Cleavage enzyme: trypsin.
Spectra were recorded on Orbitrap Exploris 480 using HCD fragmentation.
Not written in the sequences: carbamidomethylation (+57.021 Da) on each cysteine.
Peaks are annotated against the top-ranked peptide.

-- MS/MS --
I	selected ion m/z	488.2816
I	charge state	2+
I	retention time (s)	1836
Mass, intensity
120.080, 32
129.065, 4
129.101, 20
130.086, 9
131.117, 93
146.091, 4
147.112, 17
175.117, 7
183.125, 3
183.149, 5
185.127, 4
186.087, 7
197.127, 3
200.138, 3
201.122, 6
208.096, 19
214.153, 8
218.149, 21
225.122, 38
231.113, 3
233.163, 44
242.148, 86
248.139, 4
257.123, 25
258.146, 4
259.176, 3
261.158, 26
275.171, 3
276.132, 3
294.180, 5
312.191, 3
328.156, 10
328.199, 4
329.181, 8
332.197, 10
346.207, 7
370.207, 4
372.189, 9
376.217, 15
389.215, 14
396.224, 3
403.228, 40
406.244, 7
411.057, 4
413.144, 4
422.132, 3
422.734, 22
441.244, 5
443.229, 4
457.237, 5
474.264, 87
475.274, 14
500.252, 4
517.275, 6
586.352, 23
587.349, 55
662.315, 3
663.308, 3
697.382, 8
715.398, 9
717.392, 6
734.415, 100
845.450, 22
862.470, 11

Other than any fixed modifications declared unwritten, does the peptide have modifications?
Modifications to report: none.

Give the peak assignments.
y1: 147.112
y2: 218.149
y3: 346.207
y4: 403.228
y5: 474.264
y6: 587.349
y6(2+): 294.180
y7: 734.415
y8: 862.470
b2: 242.148
b3: 389.215
y1-H2O: 129.101
y1-NH3: 130.086
y2-H2O: 200.138
y2-NH3: 201.122
y3-H2O: 328.199
y3-NH3: 329.181
y5-NH3: 457.237
y7-NH3: 717.392
y8-NH3: 845.450
b2-NH3: 225.122
b3-NH3: 372.189
a2: 214.153
int(AG): 129.065
int(IA): 185.127
int(GQ): 186.087
int(FI-CO): 233.163
int(QF-CO): 248.139
int(AGQ): 257.123
int(FI): 261.158
int(QF): 276.132
int(FIA): 332.197
int(IAGQ): 370.207
F immonium: 120.080

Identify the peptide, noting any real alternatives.
LQFIAGQAK
Confidence: 0.99

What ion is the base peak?
For m/z 734.415, the assignment is y7: the last 7 residues (FIAGQAK), charge 1+.

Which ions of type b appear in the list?
b2 and b3.

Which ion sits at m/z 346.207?
The peak at m/z 346.207 is y3: the last 3 residues (QAK), charge 1+.